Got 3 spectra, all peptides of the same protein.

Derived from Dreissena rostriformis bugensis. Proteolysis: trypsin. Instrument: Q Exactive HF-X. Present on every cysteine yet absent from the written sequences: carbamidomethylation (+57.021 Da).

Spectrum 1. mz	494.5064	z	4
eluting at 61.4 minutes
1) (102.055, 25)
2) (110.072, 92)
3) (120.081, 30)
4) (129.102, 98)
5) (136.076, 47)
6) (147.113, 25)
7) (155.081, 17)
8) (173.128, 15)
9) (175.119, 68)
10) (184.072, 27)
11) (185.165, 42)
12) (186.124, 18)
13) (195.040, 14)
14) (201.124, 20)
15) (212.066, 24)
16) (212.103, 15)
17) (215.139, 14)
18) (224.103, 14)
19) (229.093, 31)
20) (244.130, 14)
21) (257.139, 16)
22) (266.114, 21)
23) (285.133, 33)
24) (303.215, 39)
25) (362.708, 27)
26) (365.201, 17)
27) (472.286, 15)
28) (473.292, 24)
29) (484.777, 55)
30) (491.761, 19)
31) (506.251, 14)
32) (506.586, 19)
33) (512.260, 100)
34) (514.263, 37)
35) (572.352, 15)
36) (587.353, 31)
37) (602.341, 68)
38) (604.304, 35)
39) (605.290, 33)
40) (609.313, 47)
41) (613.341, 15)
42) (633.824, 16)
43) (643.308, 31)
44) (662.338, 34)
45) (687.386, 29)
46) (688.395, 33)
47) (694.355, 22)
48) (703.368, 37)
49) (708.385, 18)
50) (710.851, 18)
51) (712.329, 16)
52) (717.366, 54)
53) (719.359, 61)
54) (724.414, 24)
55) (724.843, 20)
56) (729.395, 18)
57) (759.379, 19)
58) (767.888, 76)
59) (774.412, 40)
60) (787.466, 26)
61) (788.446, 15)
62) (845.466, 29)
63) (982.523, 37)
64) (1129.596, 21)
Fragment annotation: 512.260 [y12³⁺] | 110.072 [imm. H] | 767.888 [y12²⁺] | 602.341 [y4] | 175.119 [y1] | 719.359 [y11²⁺] | 717.366 [y5] | 982.523 [y7] | 662.338 [y10²⁺] | 229.093 [b2] | 120.081 [imm. F] | 845.466 [y6] | 212.066 [b2-NH3] | 1129.596 [y8] | 759.379 [y12-NH3²⁺] | 491.761 [y7²⁺] | 710.851 [y11-NH3²⁺] | 633.824 [y9²⁺]
Proposed peptide: NNVIPNGHFHKDWQIR
Match confidence: near certain

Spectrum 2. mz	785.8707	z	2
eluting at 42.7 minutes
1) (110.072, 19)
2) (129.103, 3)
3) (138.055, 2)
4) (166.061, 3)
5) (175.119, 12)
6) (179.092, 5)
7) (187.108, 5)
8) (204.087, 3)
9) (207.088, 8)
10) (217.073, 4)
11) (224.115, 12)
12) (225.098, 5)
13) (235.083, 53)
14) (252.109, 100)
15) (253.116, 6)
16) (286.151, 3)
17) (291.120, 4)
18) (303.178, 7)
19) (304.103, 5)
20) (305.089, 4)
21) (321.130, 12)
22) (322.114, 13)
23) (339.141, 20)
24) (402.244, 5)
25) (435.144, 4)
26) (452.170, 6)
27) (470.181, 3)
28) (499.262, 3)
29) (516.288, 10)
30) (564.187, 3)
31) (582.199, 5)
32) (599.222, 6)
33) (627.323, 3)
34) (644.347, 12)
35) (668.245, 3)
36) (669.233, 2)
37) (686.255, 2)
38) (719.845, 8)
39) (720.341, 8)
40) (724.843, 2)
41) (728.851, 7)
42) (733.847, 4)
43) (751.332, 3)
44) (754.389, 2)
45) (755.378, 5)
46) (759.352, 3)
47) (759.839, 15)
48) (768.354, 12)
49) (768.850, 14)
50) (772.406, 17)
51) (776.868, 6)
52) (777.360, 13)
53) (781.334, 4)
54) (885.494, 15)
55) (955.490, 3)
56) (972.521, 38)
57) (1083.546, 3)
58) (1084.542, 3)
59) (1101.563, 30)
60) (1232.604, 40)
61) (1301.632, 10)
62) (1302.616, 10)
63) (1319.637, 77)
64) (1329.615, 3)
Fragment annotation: 252.109 [b2] | 1319.637 [y11] | 235.083 [b2-NH3] | 1232.604 [y10] | 972.521 [y8] | 1101.563 [y9] | 339.141 [b3] | 110.072 [imm. H] | 772.406 [y6] | 885.494 [y7] | 322.114 [b3-NH3] | 777.360 [precursor-NH3²⁺] | 644.347 [y5] | 224.115 [a2] | 321.130 [b3-H2O] | 175.119 [y1] | 1302.616 [y11-NH3] | 516.288 [y4] | 1301.632 [y11-H2O] | 719.845 [y12-H2O²⁺] | 720.341 [y12-NH3²⁺] | 207.088 [int. HS-H2O] | 303.178 [y2] | 728.851 [y12²⁺] | 776.868 [precursor-H2O²⁺] | 599.222 [b5] | 452.170 [b4-H2O] | 582.199 [b5-NH3] | 225.098 [int. HS] | 755.378 [y6-NH3] | 402.244 [y3] | 781.334 [b7-H2O] | 627.323 [y5-NH3] | 1084.542 [y9-NH3] | 470.181 [b4] | 1083.546 [y9-H2O] | 955.490 [y8-NH3] | 499.262 [y4-NH3] | 668.245 [b6-H2O] | 286.151 [y2-NH3] | 669.233 [b6-NH3] | 686.255 [b6]
Proposed peptide: NHSMESLQQNVQR
Match confidence: near certain

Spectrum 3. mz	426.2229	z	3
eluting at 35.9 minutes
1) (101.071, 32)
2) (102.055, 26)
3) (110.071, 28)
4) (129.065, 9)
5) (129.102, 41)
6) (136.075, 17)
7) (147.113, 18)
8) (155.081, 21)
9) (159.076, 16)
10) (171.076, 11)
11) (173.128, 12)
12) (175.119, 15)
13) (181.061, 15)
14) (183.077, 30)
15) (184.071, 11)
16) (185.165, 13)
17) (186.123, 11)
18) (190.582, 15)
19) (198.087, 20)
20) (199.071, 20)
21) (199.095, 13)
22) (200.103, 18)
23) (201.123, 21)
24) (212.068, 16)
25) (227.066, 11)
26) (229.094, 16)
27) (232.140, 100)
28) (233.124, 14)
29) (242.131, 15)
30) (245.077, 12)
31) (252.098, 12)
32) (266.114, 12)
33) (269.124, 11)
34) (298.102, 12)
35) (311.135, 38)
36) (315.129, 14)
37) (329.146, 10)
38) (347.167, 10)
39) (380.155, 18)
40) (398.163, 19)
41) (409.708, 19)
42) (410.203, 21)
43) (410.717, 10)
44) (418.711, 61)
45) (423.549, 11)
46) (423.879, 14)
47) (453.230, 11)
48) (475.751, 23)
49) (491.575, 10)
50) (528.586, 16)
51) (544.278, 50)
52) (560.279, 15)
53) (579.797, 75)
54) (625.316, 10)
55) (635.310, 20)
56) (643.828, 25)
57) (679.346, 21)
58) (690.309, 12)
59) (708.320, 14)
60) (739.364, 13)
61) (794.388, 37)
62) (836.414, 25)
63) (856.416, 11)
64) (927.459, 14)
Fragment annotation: 418.711 [y7²⁺] | 129.102 [y1-H2O] | 311.135 [b3-NH3] | 110.071 [imm. H] | 836.414 [y7] | 410.203 [y7-NH3²⁺] | 635.310 [b6-NH3] | 147.113 [y1] | 212.068 [b2-NH3] | 229.094 [b2] | 739.364 [y6] | 690.309 [int. PNGHFH] | 269.124 [int. PNG] | 625.316 [y5]
Proposed peptide: NNVIPNGHFHK
Match confidence: near certain
Probably mixed in: EAQSIEDAQAHRPHNVDGR (5+), giving 175.119 [y1] | 232.140 [y2] | 329.146 [b3] | 347.167 [y3] | 560.279 [y5] | 794.388 [y7]

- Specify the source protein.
  60S ribosomal protein L13 (DPMN_177720, A0A9D4IKG3, Dreissena polymorpha).

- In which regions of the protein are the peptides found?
  NNVIPNGHFHK (6-16), NNVIPNGHFHKDWQIR (6-21), NHSMESLQQNVQR (104-116).

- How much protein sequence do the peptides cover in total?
  Coverage = 29/219 residues = 13%.